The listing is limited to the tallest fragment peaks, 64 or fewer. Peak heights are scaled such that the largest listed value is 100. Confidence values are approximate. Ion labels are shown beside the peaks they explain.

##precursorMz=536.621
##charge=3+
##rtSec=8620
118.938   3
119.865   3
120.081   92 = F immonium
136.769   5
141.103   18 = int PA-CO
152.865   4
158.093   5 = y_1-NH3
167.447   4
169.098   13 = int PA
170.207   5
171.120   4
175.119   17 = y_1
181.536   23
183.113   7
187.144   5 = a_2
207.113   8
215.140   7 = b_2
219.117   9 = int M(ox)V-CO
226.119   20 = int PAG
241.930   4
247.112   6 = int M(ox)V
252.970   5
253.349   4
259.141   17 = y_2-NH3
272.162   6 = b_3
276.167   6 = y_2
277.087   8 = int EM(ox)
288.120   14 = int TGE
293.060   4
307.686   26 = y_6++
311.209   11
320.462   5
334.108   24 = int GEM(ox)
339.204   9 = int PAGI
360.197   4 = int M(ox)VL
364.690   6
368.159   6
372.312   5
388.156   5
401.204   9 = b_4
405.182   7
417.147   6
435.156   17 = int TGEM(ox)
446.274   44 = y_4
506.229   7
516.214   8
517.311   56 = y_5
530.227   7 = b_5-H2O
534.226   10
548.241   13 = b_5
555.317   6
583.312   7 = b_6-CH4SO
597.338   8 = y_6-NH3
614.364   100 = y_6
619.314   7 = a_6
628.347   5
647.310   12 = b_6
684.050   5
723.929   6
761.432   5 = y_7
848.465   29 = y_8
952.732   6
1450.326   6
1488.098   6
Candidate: ITGEM(ox)VLSFPAGITR
ID confidence: near certain
Mods: oxidation on M5 | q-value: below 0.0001 | Organism: Mus musculus | Measured neutral mass: 1606.841 Da | Order taken from the database: I1-T2, G12-I13

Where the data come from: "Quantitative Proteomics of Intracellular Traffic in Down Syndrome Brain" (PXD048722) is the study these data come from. Source organism: Mus musculus. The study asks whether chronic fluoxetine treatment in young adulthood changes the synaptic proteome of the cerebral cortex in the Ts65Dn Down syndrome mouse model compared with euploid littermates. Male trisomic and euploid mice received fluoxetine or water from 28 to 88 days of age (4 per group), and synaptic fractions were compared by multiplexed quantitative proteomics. Cleaved with trypsin. Instrument for these spectra: Orbitrap Fusion.